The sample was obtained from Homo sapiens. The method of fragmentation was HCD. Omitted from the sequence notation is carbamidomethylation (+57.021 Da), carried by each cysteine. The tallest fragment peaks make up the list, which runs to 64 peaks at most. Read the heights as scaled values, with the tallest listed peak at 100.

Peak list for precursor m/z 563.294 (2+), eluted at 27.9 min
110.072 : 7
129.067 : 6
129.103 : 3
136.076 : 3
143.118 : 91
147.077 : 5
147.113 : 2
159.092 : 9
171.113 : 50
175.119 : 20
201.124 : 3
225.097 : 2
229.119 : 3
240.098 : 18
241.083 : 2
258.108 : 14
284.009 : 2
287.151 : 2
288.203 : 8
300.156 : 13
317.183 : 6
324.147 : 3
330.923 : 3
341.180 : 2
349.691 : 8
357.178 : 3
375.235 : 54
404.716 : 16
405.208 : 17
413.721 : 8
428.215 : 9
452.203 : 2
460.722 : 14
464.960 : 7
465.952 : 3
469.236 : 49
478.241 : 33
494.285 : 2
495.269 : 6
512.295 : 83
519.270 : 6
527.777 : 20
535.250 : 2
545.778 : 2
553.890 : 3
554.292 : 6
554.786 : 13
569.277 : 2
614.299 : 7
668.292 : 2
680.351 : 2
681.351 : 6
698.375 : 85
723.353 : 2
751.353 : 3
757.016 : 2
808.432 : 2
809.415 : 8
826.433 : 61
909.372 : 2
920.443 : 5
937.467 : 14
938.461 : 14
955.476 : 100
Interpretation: AVEQWHSLR
Certainty: 0.99
PTMs: none | Matched intensity: 89% | Cleavages seen: 8 of 8 | From protein: Synaptotagmin-17 (SYT17, Q9BSW7) | Location: 450-458 | Taxon: Homo sapiens | Neutral mass: 1124.573 Da
Fragment assignments: 955.476 (y7), 143.118 (a2), 698.375 (y5), 512.295 (y4), 826.433 (y6), 375.235 (y3), 171.113 (b2), 469.236 (y7-H2O++), 478.241 (y7++), 175.119 (y1), 527.777 (y8++), 240.098 (int(EQ-H2O)), 405.208 (y6-NH3++), 404.716 (y6-H2O++), 258.108 (int(EQ)), 937.467 (y7-H2O), 300.156 (b3), 554.786 (parent-NH3++), 428.215 (b4), 159.092 (imm W), 349.691 (y5++), 288.203 (y2), 413.721 (y6++), 809.415 (y6-NH3), 614.299 (b5), 110.072 (imm H), 554.292 (parent-H2O++), 495.269 (y4-NH3), 681.351 (y5-NH3), 751.353 (b6), 357.178 (int(VEQ)), 229.119 (int(VE)), 201.124 (int(SL)), 324.147 (int(WH)), 494.285 (y4-H2O), 723.353 (a6), 341.180 (y5-NH3++), 452.203 (int(QWH)), 225.097 (int(HS))